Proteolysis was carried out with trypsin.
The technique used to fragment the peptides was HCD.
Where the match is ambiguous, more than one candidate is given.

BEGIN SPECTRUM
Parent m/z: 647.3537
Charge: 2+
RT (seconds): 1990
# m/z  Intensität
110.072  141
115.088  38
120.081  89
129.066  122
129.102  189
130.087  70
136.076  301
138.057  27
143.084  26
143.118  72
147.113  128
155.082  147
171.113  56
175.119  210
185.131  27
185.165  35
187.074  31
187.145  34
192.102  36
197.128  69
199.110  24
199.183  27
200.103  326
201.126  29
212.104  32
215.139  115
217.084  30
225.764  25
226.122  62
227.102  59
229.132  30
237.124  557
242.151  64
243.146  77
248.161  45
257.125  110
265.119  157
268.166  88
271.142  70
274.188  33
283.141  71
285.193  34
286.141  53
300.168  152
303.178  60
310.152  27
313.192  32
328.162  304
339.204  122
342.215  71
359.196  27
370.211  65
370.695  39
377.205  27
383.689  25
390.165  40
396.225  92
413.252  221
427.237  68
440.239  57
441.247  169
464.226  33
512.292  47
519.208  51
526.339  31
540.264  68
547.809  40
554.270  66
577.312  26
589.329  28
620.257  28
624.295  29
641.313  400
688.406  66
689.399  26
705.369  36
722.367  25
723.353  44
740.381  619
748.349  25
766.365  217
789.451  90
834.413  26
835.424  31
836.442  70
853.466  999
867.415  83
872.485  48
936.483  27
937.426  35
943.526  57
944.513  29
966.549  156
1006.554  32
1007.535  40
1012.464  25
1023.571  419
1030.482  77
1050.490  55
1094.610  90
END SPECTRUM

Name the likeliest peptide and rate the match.
1) AGAAGIIVSNHGAR, probability 0.99

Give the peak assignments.
m/z 853.466: y8
m/z 740.381: y7
m/z 1023.571: y10
m/z 641.313: y6
m/z 200.103: b3
m/z 328.162: b5
m/z 413.252: a6
m/z 175.119: y1
m/z 441.247: b6
m/z 966.549: y9
m/z 300.168: a5
m/z 110.072: immonium H
m/z 129.066: b2
m/z 257.125: internal GAAG
m/z 1094.610: y11
m/z 243.146: a4
m/z 143.118: internal GI-CO
m/z 836.442: y8-NH3
m/z 271.142: b4
m/z 427.237: y8++
m/z 242.151: internal AGI
m/z 303.178: y3
m/z 440.239: y4
m/z 171.113: internal GI
m/z 512.292: y10++
m/z 723.353: y7-NH3
m/z 547.809: y11++
m/z 370.695: y7++
m/z 115.088: internal AA-CO
m/z 1006.554: y10-NH3
m/z 229.132: y2-NH3
m/z 310.152: b5-H2O
m/z 143.084: internal AA
m/z 722.367: y7-H2O

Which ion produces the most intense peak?
You are looking at y8 at m/z 853.466, which corresponds to the last 8 residues (IVSNHGAR), charge 1+.

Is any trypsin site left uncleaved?
Missed cleavages: none.

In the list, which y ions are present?
y1, y3, y4, y6, y7, y8, y9, y10 and y11.